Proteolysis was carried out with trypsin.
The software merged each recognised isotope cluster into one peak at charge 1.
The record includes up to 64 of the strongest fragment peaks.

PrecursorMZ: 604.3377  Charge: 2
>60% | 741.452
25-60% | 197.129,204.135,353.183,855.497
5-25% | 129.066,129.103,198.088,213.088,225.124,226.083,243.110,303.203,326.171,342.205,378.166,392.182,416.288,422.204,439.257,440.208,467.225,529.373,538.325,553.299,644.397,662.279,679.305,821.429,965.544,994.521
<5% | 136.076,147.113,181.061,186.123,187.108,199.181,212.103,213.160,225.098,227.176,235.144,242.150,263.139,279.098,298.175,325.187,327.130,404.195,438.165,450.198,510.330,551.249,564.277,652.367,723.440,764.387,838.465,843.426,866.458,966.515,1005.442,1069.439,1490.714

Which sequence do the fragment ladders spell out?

The precursor ion (m/z 604.3377, charge 2+) has a neutral mass of 1206.661 Da.

y ladder, read from the C-terminal end, beginning with water plus a proton (19.018):
y1 147.113: +128.095 = K
y2 204.135: +57.022 = G
y3 303.203: +99.068 = V
y4 416.288: +113.085 = L/I
y5 529.373: +113.085 = L/I
y6 644.397: +115.024 = D
y7 741.452: +97.055 = P
y8 855.497: +114.045 = N
Step from the last y ion to MH+: 352.17 = an open gap

For the b series, read from the N-terminus and start from a proton (1.007):
b? 225.124: +224.117 = an open gap
b? 353.183: +128.059 = Q
b? 467.225: +114.042 = N
b? 564.277: +97.052 = P
b? 679.305: +115.028 = D

These singly charged ions give only part of the sequence: [224.117]QNPDLLVGK. L is written for L/I.

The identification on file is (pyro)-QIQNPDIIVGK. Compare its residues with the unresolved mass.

The gap of 224.117 is (pyro)-QI, calculated 224.116.
Calculated mass 1206.661 Da; observed 1206.661 Da.

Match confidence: 99%
Matched peaks: y7 = 741.452; b3 = 353.183; a2 = 197.129; y2 = 204.135; y8 = 855.497; y3 = 303.203; int PDI = 326.171; y4 = 416.288; int PDII = 439.257; b2 = 225.124; int QN = 243.110; int PDIIV = 538.325; y5 = 529.373; b4 = 467.225; y9-H2O = 965.544; y1-H2O = 129.103; b6-NH3 = 662.279; int PD = 213.088; int DII = 342.205; y6 = 644.397; b6 = 679.305; y1 = 147.113; int II-CO = 199.181; int II = 227.176; int IQ = 242.150; y2-H2O = 186.123; b4-NH3 = 450.198; y7-H2O = 723.440; a3 = 325.187; int NP = 212.103; int IV = 213.160; y2-NH3 = 187.108; y8-NH3 = 838.465; int NPD = 327.130; b5 = 564.277